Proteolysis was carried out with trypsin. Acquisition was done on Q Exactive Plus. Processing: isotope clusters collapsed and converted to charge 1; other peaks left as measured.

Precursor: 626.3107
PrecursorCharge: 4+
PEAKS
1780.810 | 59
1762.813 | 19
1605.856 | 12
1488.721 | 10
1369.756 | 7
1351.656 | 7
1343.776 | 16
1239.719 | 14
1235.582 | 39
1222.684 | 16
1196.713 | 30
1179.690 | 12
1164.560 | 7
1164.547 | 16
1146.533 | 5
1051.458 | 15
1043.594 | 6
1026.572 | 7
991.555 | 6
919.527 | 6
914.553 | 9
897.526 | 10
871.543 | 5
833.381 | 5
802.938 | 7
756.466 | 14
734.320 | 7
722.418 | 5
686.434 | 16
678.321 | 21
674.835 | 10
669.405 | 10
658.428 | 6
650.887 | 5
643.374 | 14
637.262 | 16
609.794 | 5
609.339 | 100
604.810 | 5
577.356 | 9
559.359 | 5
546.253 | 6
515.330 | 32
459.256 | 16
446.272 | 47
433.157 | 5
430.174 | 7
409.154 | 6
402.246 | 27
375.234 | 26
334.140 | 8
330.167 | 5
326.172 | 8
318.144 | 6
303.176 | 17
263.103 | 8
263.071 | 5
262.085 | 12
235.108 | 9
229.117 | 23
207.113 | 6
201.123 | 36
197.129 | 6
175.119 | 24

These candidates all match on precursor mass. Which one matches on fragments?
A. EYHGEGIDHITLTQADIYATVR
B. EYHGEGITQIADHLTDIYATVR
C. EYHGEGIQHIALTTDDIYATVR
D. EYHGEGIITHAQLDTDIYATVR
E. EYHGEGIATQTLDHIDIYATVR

C = EYHGEGIQHIALTTDDIYATVR.

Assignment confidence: 99%
Peak labels: {"609.34": "y5", "1780.81": "b16", "446.27": "y4", "1235.58": "b11", "201.12": "internal TV", "375.23": "y3", "175.12": "y1", "229.12": "internal DI", "1762.81": "b16-H2O", "1164.55": "b10", "1051.46": "b9", "674.84": "b12++", "235.11": "internal YA", "1164.56": "b21++", "430.17": "b3", "207.11": "internal YA-CO", "433.16": "internal TTDD", "1146.53": "b10-H2O", "722.42": "y6"}